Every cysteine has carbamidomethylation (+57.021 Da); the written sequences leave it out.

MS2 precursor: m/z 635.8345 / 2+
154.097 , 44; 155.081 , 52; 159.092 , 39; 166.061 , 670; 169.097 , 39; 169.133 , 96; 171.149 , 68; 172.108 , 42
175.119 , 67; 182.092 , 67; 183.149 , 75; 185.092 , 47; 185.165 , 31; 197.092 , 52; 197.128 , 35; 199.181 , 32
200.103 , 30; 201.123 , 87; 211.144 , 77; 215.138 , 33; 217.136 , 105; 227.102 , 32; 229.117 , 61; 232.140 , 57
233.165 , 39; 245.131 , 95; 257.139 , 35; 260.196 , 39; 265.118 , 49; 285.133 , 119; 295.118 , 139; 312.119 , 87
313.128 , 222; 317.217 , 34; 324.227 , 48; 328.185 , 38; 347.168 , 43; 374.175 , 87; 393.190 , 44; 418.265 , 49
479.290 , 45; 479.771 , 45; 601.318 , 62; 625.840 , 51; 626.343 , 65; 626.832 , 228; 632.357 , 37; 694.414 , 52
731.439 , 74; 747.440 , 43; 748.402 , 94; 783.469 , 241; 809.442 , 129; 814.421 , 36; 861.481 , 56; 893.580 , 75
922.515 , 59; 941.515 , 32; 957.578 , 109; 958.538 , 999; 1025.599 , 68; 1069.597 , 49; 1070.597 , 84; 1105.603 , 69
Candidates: {"[Formyl]-HFPLLLESMR": "85%", "none of these": "15%"}
PTMs: formylation on the N-terminus | Molecular formula: C58H91N15O15S | Protein match: DUF505 domain-containing protein (aq_752, O66955) | Residues: 181-190 | Protein's organism: Aquifex aeolicus | Measured neutral mass: 1269.654 Da | Order not shown by the fragments: L5-E7, S8-M9
Fragment matches: 175.119 -> y1 +R; 393.190 -> y3 +SM; 748.402 -> y6 +LLE; 861.481 -> y7 +L; 958.538 -> y8 +P; 479.771 -> y8 2+; 1105.603 -> y9 +F; 166.061 -> b1 +[Formyl]-H; 313.128 -> b2 +F; 941.515 -> y8-NH3; 295.118 -> b2-H2O; 285.133 -> a2; 626.832 -> precursor-H2O 2+; 183.149 -> int PL-CO; 211.144 -> int PL; 324.227 -> int PLL

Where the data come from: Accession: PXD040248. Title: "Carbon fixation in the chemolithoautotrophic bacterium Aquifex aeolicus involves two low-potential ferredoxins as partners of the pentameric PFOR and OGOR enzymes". The sample was sourced from Aquifex aeolicus. Sample details: strain: VF5; material: cells; medium: SME mineral medium with thiosulfate under H2/CO2; time: late exponential phase; extract: total protein extract (5% SDS), S-Trap digestion. enzyme=trypsin. Tandem mass spectra were obtained on Q Exactive by means of HCD fragmentation.